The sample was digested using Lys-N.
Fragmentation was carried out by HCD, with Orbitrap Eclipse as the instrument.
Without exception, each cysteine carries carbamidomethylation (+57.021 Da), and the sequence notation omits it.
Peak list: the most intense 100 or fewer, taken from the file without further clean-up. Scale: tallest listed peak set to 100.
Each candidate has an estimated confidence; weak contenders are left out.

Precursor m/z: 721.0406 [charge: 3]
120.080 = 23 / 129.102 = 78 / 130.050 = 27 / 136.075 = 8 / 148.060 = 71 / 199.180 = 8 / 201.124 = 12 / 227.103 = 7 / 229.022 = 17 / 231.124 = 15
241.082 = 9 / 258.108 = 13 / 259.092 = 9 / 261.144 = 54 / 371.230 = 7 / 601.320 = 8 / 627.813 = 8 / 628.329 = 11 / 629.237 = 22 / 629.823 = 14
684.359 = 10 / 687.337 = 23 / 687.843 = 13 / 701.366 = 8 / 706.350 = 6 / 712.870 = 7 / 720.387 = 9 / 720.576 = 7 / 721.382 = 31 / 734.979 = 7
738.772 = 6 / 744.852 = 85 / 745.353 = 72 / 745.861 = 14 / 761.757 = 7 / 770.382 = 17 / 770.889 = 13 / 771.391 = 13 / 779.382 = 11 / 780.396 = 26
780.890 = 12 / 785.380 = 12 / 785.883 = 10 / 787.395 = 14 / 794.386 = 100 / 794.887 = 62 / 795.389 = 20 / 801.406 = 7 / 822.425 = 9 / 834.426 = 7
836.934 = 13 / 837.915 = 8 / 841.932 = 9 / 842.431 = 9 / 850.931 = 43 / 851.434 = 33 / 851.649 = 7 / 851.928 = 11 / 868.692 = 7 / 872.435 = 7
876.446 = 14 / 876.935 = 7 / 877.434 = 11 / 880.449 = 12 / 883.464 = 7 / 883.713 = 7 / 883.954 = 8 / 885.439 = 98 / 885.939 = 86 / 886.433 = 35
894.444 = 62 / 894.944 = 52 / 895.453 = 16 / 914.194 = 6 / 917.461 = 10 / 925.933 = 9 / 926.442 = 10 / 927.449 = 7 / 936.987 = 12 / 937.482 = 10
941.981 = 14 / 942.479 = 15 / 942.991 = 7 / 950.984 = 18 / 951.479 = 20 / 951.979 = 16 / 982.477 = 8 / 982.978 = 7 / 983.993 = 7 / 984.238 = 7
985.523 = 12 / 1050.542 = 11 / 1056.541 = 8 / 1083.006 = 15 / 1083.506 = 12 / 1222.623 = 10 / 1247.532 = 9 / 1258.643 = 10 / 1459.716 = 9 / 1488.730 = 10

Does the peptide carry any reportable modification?
Yes. Modification(s): deamidation on N11.

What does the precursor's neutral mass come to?
2160.100 Da [(m/z − 1.00728) × 3].

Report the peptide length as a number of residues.
The peptide has 18 residues.

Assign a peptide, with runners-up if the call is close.
KIETELRDICN(+0.98)DVLSLLE
Posterior probability: 0.99
Other candidates: none

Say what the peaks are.
130.050 y1-H2O, 148.060 y1, 201.124 LS internal, 261.144 y2, 371.230 b3, 601.320 b5, 629.823 b10²⁺, 687.337 b11²⁺, 687.843 b11²⁺ isotope, 744.852 b12²⁺, 745.353 b12²⁺ isotope, 745.861 b12²⁺ 2nd isotope, 785.380 b13-H2O²⁺, 785.883 b13-H2O²⁺ isotope, 794.386 b13²⁺, 794.887 b13²⁺ isotope, 795.389 b13²⁺ 2nd isotope, 850.931 b14²⁺, 851.434 b14²⁺ isotope, 894.444 b15²⁺, 894.944 b15²⁺ isotope, 895.453 b15²⁺ 2nd isotope, 941.981 b16-H2O²⁺, 942.479 b16-H2O²⁺ isotope, 950.984 b16²⁺, 951.479 b16²⁺ isotope, 951.979 b16²⁺ 2nd isotope, 985.523 b8, 1258.643 b10

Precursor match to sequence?
Calc. m/z 721.0401, error +0.7 ppm.

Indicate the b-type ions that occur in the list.
b3, b5, b8, b10, b11, b12, b13, b14, b15 and b16.

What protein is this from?
14-3-3 protein zeta/delta (YWHAZ, P63104), residues 85 to 102.